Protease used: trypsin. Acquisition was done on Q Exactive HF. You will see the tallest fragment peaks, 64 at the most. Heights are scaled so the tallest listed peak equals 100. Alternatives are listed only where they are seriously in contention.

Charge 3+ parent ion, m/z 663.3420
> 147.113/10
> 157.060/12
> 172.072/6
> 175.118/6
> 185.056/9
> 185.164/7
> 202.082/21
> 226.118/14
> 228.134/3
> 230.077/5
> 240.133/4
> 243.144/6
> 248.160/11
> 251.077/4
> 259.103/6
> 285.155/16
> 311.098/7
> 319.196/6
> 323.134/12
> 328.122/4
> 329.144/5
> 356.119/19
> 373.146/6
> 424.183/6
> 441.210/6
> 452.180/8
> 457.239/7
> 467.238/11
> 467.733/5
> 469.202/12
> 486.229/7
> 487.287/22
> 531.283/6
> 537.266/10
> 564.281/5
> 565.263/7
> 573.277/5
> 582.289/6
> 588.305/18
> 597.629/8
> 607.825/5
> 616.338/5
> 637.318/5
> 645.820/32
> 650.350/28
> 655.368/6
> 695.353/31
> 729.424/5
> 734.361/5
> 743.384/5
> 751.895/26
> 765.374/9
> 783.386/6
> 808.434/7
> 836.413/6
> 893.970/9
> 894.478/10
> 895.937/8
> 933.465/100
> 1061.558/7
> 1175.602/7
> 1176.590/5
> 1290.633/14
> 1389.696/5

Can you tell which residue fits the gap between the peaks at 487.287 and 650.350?
Here the gap is 163.063, a match for tyrosine (Y) with its residue mass of 163.063.

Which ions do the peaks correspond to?
147.113 is y1 +K, 248.160 is y2 +T, 319.196 is y3 +A, 487.287 is y5 +PA, 650.350 is y6 +Y, 765.374 is y7 +D, 836.413 is y8 +A, 933.465 is y9 +P, 467.238 is y9++, 1061.558 is y10 +K, 531.283 is y10++, 1175.602 is y11 +N, 588.305 is y11++, 1290.633 is y12 +N(+0.98), 645.820 is y12++, 1389.696 is y13 +V, 695.353 is y13++, 751.895 is y14++ +L, 808.434 is y15++ +L, 893.970 is y17++ +GN, 202.082 is b2 +SN, 259.103 is b3 +G, 373.146 is b4 +N, 486.229 is b5 +L, 743.384 is y14-NH3++, 185.056 is b2-NH3, 356.119 is b4-NH3, 469.202 is b5-NH3, 582.289 is b6-NH3, 172.072 is internal NG, 228.134 is internal NL, 230.077 is internal N(+0.98)N, 240.133 is internal PAA, 243.144 is internal NK, 285.155 is internal GNL, 329.144 is internal VN(+0.98)N, 457.239 is internal VN(+0.98)NK, 894.478 is y17++ 13C

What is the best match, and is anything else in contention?
SNGNLLVN(+0.98)NKPADYPAATK (90%) or SNGNLLVNN(+0.98)KPADYPAATK (5%)
The site of the modification is ambiguous.

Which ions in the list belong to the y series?
y1, y2, y3, y5, y6, y7, y8, y9, y10, y11, y12, y13, y14, y15 and y17.

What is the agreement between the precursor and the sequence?
+1.6 ppm, based on a calculated m/z of 663.3410.

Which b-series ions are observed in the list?
b2, b3, b4 and b5.